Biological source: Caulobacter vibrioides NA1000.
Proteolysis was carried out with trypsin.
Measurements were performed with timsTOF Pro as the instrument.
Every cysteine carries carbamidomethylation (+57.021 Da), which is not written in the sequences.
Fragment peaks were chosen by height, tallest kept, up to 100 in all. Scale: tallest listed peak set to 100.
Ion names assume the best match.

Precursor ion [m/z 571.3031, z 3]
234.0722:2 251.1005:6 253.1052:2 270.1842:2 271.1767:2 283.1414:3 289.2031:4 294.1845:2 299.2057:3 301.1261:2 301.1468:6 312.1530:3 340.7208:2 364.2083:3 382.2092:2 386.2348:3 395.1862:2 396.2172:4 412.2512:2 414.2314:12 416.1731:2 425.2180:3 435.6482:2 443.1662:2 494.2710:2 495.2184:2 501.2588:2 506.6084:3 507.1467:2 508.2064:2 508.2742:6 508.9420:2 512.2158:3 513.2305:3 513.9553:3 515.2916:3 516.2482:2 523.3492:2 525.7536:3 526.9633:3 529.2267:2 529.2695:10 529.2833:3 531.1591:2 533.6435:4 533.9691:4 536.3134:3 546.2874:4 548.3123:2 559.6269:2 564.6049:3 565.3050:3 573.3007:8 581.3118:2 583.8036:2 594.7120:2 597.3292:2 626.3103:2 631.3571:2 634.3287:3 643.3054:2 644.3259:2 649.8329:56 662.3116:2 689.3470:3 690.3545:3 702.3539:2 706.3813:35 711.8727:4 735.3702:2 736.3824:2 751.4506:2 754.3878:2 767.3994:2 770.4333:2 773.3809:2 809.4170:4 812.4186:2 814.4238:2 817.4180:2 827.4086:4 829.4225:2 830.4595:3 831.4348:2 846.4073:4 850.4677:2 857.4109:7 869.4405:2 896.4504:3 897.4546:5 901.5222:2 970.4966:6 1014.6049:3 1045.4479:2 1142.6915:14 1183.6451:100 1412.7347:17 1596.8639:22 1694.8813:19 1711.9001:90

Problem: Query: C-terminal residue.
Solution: Arginine (R).

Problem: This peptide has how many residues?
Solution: 15 residues.

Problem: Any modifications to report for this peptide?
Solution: No, there is none to report.

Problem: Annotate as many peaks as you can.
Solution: y4 546.2874, y6 +RD 817.4180, y8 2+ +IG 494.2710, y10 +PV 1183.6451, y11 2+ +D 649.8329, y12 2+ +L 706.3813, y13 2+ +K 770.4333, y13 3+ 513.9553, y14 +G 1596.8639, b3 +DGK 301.1468, b4 +L 414.2314, b5 +D 529.2695, b6 +P 626.3103, b11 2+ 583.8036, y2-NH3 271.1767, y5-H2O 643.3054, y7-NH3 857.4109, y8-NH3 970.4966, b3-H2O 283.1414, b4-H2O 396.2172, p-H2O 3+ 565.3050, p 1711.9001, int. GKL 299.2057, int. DPV 312.1530

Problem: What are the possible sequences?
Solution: DGKLDPVIGRDEEIR, very strong